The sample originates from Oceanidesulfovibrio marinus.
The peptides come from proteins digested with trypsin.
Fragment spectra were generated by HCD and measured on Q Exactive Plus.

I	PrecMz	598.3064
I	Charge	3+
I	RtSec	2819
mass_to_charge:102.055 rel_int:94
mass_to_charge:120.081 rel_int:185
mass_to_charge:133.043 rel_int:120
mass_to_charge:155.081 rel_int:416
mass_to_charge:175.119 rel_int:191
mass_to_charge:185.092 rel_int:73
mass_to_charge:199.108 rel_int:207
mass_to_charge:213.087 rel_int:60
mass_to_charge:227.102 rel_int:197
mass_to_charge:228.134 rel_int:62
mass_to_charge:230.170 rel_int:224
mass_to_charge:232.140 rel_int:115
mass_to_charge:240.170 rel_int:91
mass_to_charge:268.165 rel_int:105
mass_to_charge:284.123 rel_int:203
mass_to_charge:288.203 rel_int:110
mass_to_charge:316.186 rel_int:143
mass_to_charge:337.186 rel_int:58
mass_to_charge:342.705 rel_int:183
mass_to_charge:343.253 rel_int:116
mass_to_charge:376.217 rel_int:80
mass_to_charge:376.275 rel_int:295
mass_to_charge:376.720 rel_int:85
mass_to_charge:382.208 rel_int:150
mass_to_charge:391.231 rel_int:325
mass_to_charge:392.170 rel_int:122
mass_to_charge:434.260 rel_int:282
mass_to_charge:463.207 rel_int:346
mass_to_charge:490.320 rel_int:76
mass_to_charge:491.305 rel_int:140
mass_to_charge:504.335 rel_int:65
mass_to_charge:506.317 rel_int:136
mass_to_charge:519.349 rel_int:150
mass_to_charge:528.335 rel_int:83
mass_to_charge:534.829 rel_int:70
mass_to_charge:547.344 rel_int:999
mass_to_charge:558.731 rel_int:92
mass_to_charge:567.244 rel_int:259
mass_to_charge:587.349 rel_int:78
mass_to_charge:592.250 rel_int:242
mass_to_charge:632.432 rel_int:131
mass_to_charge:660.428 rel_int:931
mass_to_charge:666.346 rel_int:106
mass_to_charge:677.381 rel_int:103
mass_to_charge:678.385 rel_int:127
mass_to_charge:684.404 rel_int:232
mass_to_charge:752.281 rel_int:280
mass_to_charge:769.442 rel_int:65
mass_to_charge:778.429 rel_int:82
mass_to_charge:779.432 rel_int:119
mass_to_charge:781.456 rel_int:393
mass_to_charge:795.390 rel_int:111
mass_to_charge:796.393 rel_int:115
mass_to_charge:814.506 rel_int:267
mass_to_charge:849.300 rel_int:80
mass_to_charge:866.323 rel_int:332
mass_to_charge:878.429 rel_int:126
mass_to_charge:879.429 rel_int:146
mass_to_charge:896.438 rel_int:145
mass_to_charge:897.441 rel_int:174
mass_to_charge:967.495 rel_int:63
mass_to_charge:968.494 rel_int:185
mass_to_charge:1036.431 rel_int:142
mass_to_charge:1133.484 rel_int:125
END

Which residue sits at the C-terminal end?
Arginine (R)

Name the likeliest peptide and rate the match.
(tmt)-GFLLPGLNC(cam)EAC(cam)GR (99%)

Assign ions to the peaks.
547.344 = b3, 660.428 = b4, 155.081 = int PG, 463.207 = y4, 866.323 = y7, 434.260 = b2, 752.281 = y6, 814.506 = b6, 567.244 = y10^2, 592.250 = y5, 230.170 = tag ion, 175.119 = y1, 120.081 = immonium F, 382.208 = int PGLN, 519.349 = a3, 1036.431 = y9, 632.432 = a4, 1133.484 = y10, 392.170 = y3, 133.043 = immonium C(cam), 232.140 = y2, 268.165 = int LPG, 102.055 = immonium E, 558.731 = y10-NH3^2, 849.300 = y7-NH3, 228.134 = int LN

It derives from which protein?
Molybdopterin-guanine dinucleotide biosynthesis protein MobB (DQK91_14545, A0A6P1ZEX9), residues 149 to 162.

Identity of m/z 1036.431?
m/z 1036.431: y9, the last 9 residues (GLNCEACGR), charge 1+.

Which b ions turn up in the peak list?
b2, b3, b4 and b6.

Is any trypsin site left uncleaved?
No, none.